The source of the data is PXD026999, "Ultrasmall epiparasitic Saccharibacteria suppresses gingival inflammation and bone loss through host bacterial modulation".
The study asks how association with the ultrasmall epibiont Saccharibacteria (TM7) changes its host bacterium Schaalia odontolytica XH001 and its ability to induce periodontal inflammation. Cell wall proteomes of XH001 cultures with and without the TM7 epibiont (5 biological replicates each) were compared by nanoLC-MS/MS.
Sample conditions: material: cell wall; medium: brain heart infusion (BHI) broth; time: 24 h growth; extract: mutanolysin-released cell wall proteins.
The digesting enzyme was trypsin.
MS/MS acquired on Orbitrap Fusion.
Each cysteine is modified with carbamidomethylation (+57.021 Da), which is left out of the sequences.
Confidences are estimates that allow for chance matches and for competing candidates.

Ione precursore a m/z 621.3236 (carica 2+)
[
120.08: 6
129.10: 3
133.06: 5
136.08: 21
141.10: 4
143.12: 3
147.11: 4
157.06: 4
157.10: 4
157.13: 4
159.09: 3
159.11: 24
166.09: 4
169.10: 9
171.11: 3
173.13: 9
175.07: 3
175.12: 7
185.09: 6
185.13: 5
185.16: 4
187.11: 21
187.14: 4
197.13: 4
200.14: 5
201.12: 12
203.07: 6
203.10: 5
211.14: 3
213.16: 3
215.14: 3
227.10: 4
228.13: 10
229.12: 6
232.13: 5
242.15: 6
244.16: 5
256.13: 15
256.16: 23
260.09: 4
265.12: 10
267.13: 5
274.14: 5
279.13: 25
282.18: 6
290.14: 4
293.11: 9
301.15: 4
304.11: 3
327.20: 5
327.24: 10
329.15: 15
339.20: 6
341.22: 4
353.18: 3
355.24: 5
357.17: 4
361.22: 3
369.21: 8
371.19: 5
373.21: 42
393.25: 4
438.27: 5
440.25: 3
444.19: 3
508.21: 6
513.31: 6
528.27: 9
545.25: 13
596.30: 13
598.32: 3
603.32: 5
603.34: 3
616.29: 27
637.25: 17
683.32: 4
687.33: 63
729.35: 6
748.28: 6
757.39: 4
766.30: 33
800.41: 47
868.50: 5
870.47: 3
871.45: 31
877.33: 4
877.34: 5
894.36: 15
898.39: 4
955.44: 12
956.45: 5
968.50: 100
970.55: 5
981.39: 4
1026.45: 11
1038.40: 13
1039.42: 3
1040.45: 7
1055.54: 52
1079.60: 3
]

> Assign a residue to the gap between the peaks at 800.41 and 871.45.
Between the peaks lies a gap of 71.04, matching alanine (A), for which the residue mass is 71.04.

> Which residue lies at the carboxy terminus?
K = lysine.

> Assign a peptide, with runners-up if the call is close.
SVSPALAAGDPEK - confident, 99%

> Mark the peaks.
y1-H2O 129.10
y1 147.11
SP-CO internal 157.10
AL-CO internal 157.13
a2 159.11
b2-H2O 169.10
SP internal 185.09
AL internal 185.13
b2 187.11
PE internal 227.10
b3-H2O 256.13
ALA internal 256.16
b3 274.14
PAL internal 282.18
ALAA internal 327.20
b4-H2O 353.18
SPAL internal 369.21
b4 371.19
y3 373.21
y11++ 528.27
y5 545.25
y6 616.29
y7 687.33
y8 800.41
y9 871.45
y10 968.50
y11 1055.54

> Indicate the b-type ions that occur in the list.
b2, b3 and b4.

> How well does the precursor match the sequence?
The theoretical m/z is 621.3222, which gives an error of +2.2 ppm.

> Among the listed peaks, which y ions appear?
y1, y3, y5, y6, y7, y8, y9, y10 and y11.